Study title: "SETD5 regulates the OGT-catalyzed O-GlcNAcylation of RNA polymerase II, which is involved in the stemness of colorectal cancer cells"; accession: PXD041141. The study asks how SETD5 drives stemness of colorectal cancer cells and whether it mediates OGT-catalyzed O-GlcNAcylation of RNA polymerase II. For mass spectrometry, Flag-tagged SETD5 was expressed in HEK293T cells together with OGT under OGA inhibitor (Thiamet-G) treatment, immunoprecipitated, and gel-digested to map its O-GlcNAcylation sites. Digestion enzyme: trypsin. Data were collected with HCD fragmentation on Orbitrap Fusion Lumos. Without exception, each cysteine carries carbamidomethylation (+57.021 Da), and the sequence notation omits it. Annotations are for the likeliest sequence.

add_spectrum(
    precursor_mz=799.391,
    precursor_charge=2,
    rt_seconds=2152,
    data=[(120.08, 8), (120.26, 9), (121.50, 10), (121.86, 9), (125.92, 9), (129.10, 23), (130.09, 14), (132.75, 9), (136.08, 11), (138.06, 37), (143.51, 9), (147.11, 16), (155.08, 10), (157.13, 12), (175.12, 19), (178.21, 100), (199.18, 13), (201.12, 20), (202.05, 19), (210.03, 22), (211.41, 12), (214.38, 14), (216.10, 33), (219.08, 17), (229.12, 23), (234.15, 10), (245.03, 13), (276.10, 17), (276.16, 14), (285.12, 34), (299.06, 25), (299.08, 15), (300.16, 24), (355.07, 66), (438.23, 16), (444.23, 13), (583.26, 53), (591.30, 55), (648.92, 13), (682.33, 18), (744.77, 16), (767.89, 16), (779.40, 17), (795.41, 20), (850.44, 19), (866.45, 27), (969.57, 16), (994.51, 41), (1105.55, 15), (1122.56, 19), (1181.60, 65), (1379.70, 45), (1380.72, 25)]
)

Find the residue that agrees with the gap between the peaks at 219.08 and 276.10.
Gap 57.02: glycine (G), residue mass 57.02.

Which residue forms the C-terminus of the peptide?
Lysine, i.e. K.

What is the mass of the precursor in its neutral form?
M = (m/z − 1.00728) × 2 = 1596.767 Da.

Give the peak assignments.
120.08: Imm-F, 129.10: y1-18, 130.09: y1-17, 147.11: y1, 155.08: b2-64, 219.08: b2, 276.10: b3, 276.16: y2, 583.26: y4, 682.33: y5, 795.41: y6, 866.45: y7, 994.51: y8, 1105.55: y9-17, 1122.56: y9, 1379.70: y12

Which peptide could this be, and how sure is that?
AM[+15.9949]GSLQQALVCFEK [99%]

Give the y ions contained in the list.
y1, y2, y4, y5, y6, y7, y8, y9 and y12.